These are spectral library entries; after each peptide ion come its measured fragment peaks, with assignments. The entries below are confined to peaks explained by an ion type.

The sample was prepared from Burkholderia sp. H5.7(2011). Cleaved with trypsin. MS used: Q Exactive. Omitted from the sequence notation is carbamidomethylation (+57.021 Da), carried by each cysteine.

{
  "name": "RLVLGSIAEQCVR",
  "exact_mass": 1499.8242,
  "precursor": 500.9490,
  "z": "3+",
  "data": [[626.397, 100, "b6"], [762.354, 83, "y6"], [691.319, 65, "y5"], [562.273, 51, "y4"], [608.385, 46, "b6-H2O"], [175.119, 45, "y1"], [739.490, 34, "b7"], [434.217, 27, "y3"], [539.364, 21, "b5"], [157.133, 19, "internal IA-CO"], [598.400, 18, "a6"], [810.511, 15, "b8"], [173.092, 13, "internal AE-CO"], [185.128, 13, "internal IA"], [274.188, 13, "y2"], [173.128, 12, "internal SI-CO"], [369.256, 8, "b3"], [143.118, 7, "internal LG-CO"], [782.522, 7, "a8"], [201.086, 7, "internal AE"], [609.376, 7, "b6-NH3"], [673.300, 7, "y5-H2O"], [545.247, 7, "y4-NH3"], [482.344, 6, "b4"], [201.123, 6, "internal SI"], [171.112, 4, "internal LG"], [233.164, 4, "b4-NH3^2+"]]
}
Assignment confidence: very strong, 99%

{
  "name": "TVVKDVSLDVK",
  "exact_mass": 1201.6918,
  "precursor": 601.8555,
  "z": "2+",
  "data": [[173.129, 100, "a2"], [129.103, 88, "y1-H2O"], [201.124, 82, "b2"], [246.182, 79, "y2"], [775.420, 51, "y7"], [147.113, 45, "y1"], [1002.585, 43, "y9"], [903.516, 43, "y8"], [86.097, 38, "imm(L/I)"], [757.412, 30, "y7-H2O"], [84.082, 28, "imm(K-NH3)"], [501.795, 26, "y9^2+"], [228.171, 25, "y2-H2O"], [957.527, 24, "b9"], [130.087, 17, "y1-NH3"], [452.263, 15, "y8^2+"], [543.318, 13, "b5"], [660.395, 13, "y6"], [561.326, 12, "y5"], [642.389, 11, "b6"], [343.197, 8, "y3-H2O"], [361.210, 6, "y3"], [729.411, 6, "b7"], [300.194, 6, "b3"], [316.152, 6, "internal SLD"], [215.104, 5, "internal DV"], [474.294, 5, "y4"], [442.270, 5, "internal VVKD"], [187.109, 4, "internal VS"]]
}
Assignment confidence: very strong, 99%